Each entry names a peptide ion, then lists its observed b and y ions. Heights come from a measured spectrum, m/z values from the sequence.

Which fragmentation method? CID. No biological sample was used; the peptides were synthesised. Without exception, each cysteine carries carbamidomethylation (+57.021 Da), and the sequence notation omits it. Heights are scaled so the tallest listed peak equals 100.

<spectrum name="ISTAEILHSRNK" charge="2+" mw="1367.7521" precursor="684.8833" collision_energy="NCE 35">
<MZ>201.123 261.156 302.171 373.208 417.257 433.243 434.262 476.759 498.783 502.251 504.289 534.301 554.809 584.825 611.831 615.335 628.341 641.348 728.419 754.432 865.478 867.516 952.510 996.559 1067.596 1108.611 1168.643 1222.654 1255.675</MZ>
<intensity>2 9 5 3 12 2 4 3 14 28 58 10 20 17 61 29 30 100 11 61 33 53 16 18 11 18 8 8 4</intensity>
<ion>"b(2)" "y(2)" "b(3)" "b(4)" "y(3)" "b(8)++" "y(7)++" "b(9)++" "y(8)++" "b(5)" "y(4)" "y(9)++" "b(10)++" "y(10)++" "b(11)++" "b(6)" "y(11)++" "y(5)" "b(7)" "y(6)" "b(8)" "y(7)" "b(9)" "y(8)" "y(9)" "b(10)" "y(10)" "b(11)" "y(11)"</ion>
</spectrum>

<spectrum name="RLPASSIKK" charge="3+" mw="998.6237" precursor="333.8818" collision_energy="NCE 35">
<MZ>138.108 147.113 184.126 194.650 219.645 238.166 263.161 270.192 275.208 281.682 317.200 363.219 365.727 367.245 388.292 422.269 427.266 438.282 475.324 525.314 562.356 612.346 633.393 725.430 730.446</MZ>
<intensity>1 24 49 4 8 28 12 100 15 55 19 4 7 9 23 19 16 70 43 18 46 8 4 3 1</intensity>
<ion>"y(2)++" "y(1)" "b(3)++" "y(3)++" "b(4)++" "y(4)++" "b(5)++" "b(2)" "y(2)" "y(5)++" "y(6)++" "b(7)++" "y(7)++" "b(3)" "y(3)" "y(8)++" "b(8)++" "b(4)" "y(4)" "b(5)" "y(5)" "b(6)" "y(6)" "b(7)" "y(7)"</ion>
</spectrum>

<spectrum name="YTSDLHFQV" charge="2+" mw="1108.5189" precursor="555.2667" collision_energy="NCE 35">
<MZ>246.145 265.118 352.150 359.164 379.695 393.213 423.211 467.177 473.735 496.727 530.272 580.261 643.356 717.320 758.383 845.415 864.389 946.463 992.447</MZ>
<intensity>2 32 1 1 1 6 3 7 5 42 9 2 10 9 6 100 5 8 8</intensity>
<ion>"y(2)" "b(2)" "b(3)" "b(6)++" "y(6)++" "y(3)" "y(7)++" "b(4)" "y(8)++" "b(8)++" "y(4)" "b(5)" "y(5)" "b(6)" "y(6)" "y(7)" "b(7)" "y(8)" "b(8)"</ion>
</spectrum>

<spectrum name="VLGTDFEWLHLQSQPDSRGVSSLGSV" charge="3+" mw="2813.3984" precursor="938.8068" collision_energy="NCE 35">
<MZ>262.140 270.181 371.229 375.224 431.243 462.256 486.256 532.273 549.288 580.799 599.798 633.324 644.828 648.356 656.340 688.344 705.378 720.370 752.374 762.367 763.886 827.915 861.479 876.441 877.445 948.446 948.511 977.471 1027.027 1055.521 1061.530 1063.538 1084.032 1133.566 1160.591 1165.082 1198.589 1220.598 1222.596 1273.120 1288.649 1311.673 1358.172 1375.681 1439.732 1503.740 1526.764 1616.824 1654.822 1866.902 1866.967</MZ>
<intensity>1 4 7 4 3 7 8 9 13 28 5 5 7 6 4 8 12 32 6 16 14 23 12 12 40 14 14 5 13 25 10 7 8 100 75 22 4 49 34 10 11 4 10 11 7 5 5 2 7 1 1</intensity>
<ion>"y(3)" "b(3)" "b(4)" "y(4)" "y(9)++" "y(5)" "b(5)" "y(11)++" "y(6)" "y(12)++" "b(10)++" "b(6)" "y(13)++" "y(7)" "b(11)++" "y(14)++" "y(8)" "b(12)++" "y(15)++" "b(7)" "b(13)++" "b(14)++" "y(9)" "b(15)++" "y(17)++" "b(8)" "y(10)" "b(17)++" "y(19)++" "b(18)++" "b(9)" "y(11)" "b(19)++" "b(20)++" "y(12)" "y(21)++" "b(10)" "b(22)++" "y(22)++" "y(23)++" "y(13)" "b(11)" "y(25)++" "y(14)" "b(12)" "y(15)" "b(13)" "y(16)" "b(14)" "b(16)" "y(18)"</ion>
</spectrum>

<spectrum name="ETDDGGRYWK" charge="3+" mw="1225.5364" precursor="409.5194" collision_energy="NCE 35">
<MZ>147.113 167.100 231.098 248.631 326.682 333.192 346.124 355.193 383.703 441.217 461.151 496.255 498.730 518.173 540.723 549.254 575.194 652.357 731.295 766.399 881.426</MZ>
<intensity>1 1 1 1 1 2 1 10 8 100 1 2 46 1 1 1 1 1 1 1 1</intensity>
<ion>"y(1)" "y(2)++" "b(2)" "y(3)++" "y(4)++" "y(2)" "b(3)" "y(5)++" "y(6)++" "y(7)++" "b(4)" "y(3)" "y(8)++" "b(5)" "b(9)++" "y(9)++" "b(6)" "y(4)" "b(7)" "y(6)" "y(7)"</ion>
</spectrum>

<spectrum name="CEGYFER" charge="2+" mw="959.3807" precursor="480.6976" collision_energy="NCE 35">
<MZ>175.119 290.081 304.162 307.650 336.161 347.102 400.682 451.230 510.165 614.293 657.234 671.315 786.276 800.357</MZ>
<intensity>4 25 7 1 1 12 1 33 5 11 1 100 2 4</intensity>
<ion>"y(1)" "b(2)" "y(2)" "y(4)++" "y(5)++" "b(3)" "y(6)++" "y(3)" "b(4)" "y(4)" "b(5)" "y(5)" "b(6)" "y(6)"</ion>
</spectrum>

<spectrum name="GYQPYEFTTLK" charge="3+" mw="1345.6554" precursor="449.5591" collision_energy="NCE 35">
<MZ>130.602 147.113 181.126 221.092 260.197 305.184 349.151 361.245 369.705 446.203 462.292 499.763 609.267 609.361 645.324 738.309 738.403 885.378 986.425 998.519 1087.473</MZ>
<intensity>2 5 2 94 6 20 95 16 16 1 6 100 35 35 3 14 14 1 1 1 1</intensity>
<ion>"y(2)++" "y(1)" "y(3)++" "b(2)" "y(2)" "y(5)++" "b(3)" "y(3)" "y(6)++" "b(4)" "y(4)" "y(8)++" "b(5)" "y(5)" "y(10)++" "b(6)" "y(6)" "b(7)" "b(8)" "y(8)" "b(9)"</ion>
</spectrum>

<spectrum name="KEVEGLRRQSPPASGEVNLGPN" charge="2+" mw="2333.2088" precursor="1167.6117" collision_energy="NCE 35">
<MZ>357.213 400.219 486.256 514.262 543.277 613.330 656.361 689.383 724.902 742.373 761.884 768.418 796.929 799.394 812.462 839.935 861.450 886.427 896.477 910.984 924.987 957.464 968.006 968.564 989.509 1024.548 1039.043 1053.059 1054.516 1096.622 1101.585 1103.564 1151.569 1183.654 1238.601 1280.707 1366.660 1377.760 1448.797 1522.761 1535.829 1592.850 1678.862 1721.893 1791.946 1848.968 1935.004 1978.010</MZ>
<intensity>1 1 1 1 1 1 1 1 1 1 1 3 3 1 5 3 19 1 3 5 14 1 7 17 2 9 15 5 2 4 31 6 100 2 2 1 1 1 1 2 1 1 1 1 1 1 1 1</intensity>
<ion>"b(3)" "y(4)" "b(4)" "y(5)" "b(5)" "y(6)" "b(6)" "b(12)++" "b(13)++" "y(7)" "y(15)++" "b(14)++" "b(15)++" "y(8)" "b(7)" "y(16)++" "b(16)++" "y(9)" "y(17)++" "b(17)++" "y(18)++" "y(10)" "b(18)++" "b(8)" "y(19)++" "b(19)++" "y(20)++" "b(20)++" "y(11)" "b(9)" "b(21)++" "y(21)++" "y(12)" "b(10)" "y(13)" "b(11)" "y(14)" "b(12)" "b(13)" "y(15)" "b(14)" "b(15)" "y(16)" "b(16)" "y(17)" "y(18)" "b(18)" "y(19)"</ion>
</spectrum>